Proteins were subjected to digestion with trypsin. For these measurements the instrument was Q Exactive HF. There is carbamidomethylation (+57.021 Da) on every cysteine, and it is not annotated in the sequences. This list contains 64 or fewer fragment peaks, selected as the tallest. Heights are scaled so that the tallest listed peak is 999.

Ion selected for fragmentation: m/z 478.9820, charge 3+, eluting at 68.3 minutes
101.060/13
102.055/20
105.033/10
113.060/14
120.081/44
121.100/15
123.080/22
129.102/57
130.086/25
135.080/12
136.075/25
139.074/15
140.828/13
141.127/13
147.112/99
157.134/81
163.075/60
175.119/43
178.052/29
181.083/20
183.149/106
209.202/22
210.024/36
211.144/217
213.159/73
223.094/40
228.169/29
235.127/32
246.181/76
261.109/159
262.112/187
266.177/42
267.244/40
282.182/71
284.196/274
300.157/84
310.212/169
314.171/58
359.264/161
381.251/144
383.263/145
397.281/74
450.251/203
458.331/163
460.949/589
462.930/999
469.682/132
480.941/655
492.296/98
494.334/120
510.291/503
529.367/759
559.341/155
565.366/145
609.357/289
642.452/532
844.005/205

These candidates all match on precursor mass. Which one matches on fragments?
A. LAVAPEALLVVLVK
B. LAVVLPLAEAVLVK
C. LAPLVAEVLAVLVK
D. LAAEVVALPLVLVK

C = LAPLVAEVLAVLVK. For the b and y ions, the match counts are 5 for A, 7 for B, 9 for C and 4 for D.

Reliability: firm, 98%
Fragment annotation: 102.055 (Imm-E); 129.102 (y1-18); 130.086 (y1-17); 147.112 (y1); 157.134 (a2); 228.169 (y2-18); 246.181 (y2); 282.182 (b3); 284.196 (int(LVA)); 300.157 (int(VAE)); 310.212 (int(PLV)); 359.264 (y3); 381.251 (int(APLV)); 383.263 (int(VLAV)); 397.281 (int(LAVL)); 458.331 (y4); 494.334 (b5); 510.291 (int(PLVAE)); 529.367 (y5); 565.366 (b6); 609.357 (int(PLVAEV)); 642.452 (y6)